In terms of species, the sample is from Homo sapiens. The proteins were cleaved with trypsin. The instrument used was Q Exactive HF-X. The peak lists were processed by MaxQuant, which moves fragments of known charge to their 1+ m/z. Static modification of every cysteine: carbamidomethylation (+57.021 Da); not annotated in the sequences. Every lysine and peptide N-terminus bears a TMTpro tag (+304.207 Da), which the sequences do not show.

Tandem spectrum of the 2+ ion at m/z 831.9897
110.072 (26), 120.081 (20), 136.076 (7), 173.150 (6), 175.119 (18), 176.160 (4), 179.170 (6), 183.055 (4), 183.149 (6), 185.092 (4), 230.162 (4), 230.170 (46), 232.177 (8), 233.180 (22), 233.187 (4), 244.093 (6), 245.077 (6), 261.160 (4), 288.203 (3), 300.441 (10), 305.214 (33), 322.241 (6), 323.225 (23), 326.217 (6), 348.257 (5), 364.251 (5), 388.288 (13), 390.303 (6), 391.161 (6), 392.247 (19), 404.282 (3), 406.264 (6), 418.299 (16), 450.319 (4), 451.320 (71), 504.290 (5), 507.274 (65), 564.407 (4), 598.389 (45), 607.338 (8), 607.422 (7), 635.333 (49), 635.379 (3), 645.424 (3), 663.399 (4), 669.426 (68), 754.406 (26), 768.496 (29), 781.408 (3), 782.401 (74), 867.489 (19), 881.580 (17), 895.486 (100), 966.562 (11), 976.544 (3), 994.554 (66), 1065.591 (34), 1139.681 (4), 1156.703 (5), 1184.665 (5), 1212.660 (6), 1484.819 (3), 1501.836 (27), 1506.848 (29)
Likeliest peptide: SDQFLVAFK (confidence 99%)
PTMs: only the fixed ones
Formula: C66[13C]14H125N13[15N]4O20
Theoretical neutral mass: 1661.9638 Da
Share of listed intensity explained: 69%
Backbone bonds with an ion: 8 of 8
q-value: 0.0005
Protein match: ATP synthase F(1) complex subunit gamma, mitochondrial (ATP5F1C, P36542)
Taxon: Homo sapiens
Neutral mass: 1661.965 Da
Specificity: one end was not made by the enzyme
Ions assigned:
- 895.486: b(5)
- 782.401: b(4)
- 451.320: y(1)
- 669.426: y(3)
- 994.554: b(6)
- 507.274: b(2)
- 635.333: b(3)
- 598.389: y(2)
- 1065.591: b(7)
- 305.214: tag ion
- 768.496: y(4)
- 754.406: a(4)
- 120.081: Imm-F
- 867.489: a(5)
- 392.247: b(1)
- 881.580: y(5)
- 966.562: a(6)
- 607.338: a(3)
- 391.161: internal DQF
- 244.093: internal DQ
- 1212.660: b(8)
- 364.251: a(1)
- 1184.665: a(8)
- 1156.703: y(7)
- 261.160: internal FL
- 1139.681: y(7)-NH3
- 976.544: b(6)-H2O